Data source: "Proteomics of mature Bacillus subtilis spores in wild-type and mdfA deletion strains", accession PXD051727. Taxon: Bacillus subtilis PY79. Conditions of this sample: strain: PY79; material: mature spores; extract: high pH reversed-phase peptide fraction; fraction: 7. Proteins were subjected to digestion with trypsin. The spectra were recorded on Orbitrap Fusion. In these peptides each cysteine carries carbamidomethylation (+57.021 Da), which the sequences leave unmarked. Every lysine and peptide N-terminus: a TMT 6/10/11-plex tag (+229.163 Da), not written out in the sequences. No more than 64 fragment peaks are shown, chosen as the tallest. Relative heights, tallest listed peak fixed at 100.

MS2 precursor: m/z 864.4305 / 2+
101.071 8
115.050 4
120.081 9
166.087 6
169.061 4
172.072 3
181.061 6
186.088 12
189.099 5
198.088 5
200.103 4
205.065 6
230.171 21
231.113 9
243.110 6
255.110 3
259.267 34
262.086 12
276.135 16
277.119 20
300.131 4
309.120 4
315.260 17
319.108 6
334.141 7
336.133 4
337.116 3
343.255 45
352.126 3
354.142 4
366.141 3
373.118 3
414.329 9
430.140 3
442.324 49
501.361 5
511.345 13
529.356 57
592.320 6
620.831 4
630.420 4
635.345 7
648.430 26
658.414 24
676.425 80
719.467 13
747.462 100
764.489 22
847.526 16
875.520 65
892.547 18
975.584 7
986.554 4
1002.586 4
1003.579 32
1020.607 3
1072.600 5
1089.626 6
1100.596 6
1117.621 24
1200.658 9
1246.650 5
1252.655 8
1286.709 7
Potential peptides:
#1 LVSFAEQQMGGGQF | 0.85
Chemical formula: C74[13C]4H119N18[15N]O23S
Error: -5.0 ppm
Matched intensity: 60%
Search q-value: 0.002
From protein: Alpha type acid-soluble spore protein SspA (sspA, A0AAP2M2X8)
Position in protein: 56-69
Measured neutral mass: 1726.846 Da
Labelled peaks:
101.071 8 Q immonium
115.050 4 internal GG
120.081 9 F immonium
166.087 6 y1
169.061 4 unassigned
172.072 3 internal GGG
181.061 6 unassigned
186.088 12 internal GQ
189.099 5 unassigned
198.088 5 unassigned
200.103 4 unassigned
205.065 6 unassigned
230.171 21 cleaved tag
231.113 9 unassigned
243.110 6 internal GGQ
255.110 3 unassigned
259.267 34 unassigned
262.086 12 unassigned
276.135 16 y2-18
277.119 20 y2-17
300.131 4 internal GGGQ
309.120 4 unassigned
315.260 17 a1
319.108 6 unassigned
334.141 7 y3-17
336.133 4 unassigned
337.116 3 unassigned
343.255 45 b1
352.126 3 unassigned
354.142 4 unassigned
366.141 3 unassigned
373.118 3 unassigned
414.329 9 a2
430.140 3 unassigned
442.324 49 b2
501.361 5 a3
511.345 13 b3-18
529.356 57 b3
592.320 6 unassigned
620.831 4 unassigned
630.420 4 unassigned
635.345 7 unassigned
648.430 26 a4
658.414 24 b4-18
676.425 80 b4
719.467 13 a5
747.462 100 b5
764.489 22 unassigned
847.526 16 unassigned
875.520 65 unassigned
892.547 18 unassigned
975.584 7 unassigned
986.554 4 b7-18
1002.586 4 unassigned
1003.579 32 unassigned
1020.607 3 unassigned
1072.600 5 unassigned
1089.626 6 unassigned
1100.596 6 unassigned
1117.621 24 unassigned
1200.658 9 unassigned
1246.650 5 unassigned
1252.655 8 unassigned
1286.709 7 unassigned